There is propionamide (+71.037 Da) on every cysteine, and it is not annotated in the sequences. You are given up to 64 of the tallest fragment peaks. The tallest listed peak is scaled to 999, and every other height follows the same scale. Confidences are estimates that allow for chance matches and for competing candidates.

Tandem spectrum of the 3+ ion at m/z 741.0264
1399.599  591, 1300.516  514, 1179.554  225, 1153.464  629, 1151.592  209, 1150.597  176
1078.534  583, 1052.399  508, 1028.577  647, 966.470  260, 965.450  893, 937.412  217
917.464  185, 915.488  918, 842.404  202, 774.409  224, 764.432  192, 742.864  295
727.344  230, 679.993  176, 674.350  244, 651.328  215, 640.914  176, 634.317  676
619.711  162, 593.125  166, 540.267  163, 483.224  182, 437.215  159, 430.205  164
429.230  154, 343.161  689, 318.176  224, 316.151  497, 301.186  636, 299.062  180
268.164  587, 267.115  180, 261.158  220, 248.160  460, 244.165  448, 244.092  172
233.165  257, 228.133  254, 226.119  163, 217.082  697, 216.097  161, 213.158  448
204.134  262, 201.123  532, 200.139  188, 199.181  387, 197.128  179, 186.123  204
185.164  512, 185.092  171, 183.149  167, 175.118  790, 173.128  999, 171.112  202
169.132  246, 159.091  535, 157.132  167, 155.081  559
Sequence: GPLLVQDVVFTDEM(+15.99)AH(+15.99)FDR, 70%
Observed mass: 2220.057 Da
Peaks accounted for: 175.118 -> y1; 437.215 -> y3; 1052.399 -> y8; 1153.464 -> y9; 1300.516 -> y10; 1399.599 -> y11; 155.081 -> b2; 268.164 -> b3; 966.470 -> b17^2; 343.161 -> VQD internal

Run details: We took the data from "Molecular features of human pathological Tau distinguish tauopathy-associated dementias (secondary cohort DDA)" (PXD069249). Sample species: Homo sapiens. Recorded for this sample: material: brain tissue, Brodmann area 39; extract: sarkosyl-insoluble fraction; clinical group: corticobasal degeneration. The proteins underwent trypsin digestion. The spectra come from Q Exactive HF, and fragmentation was by HCD.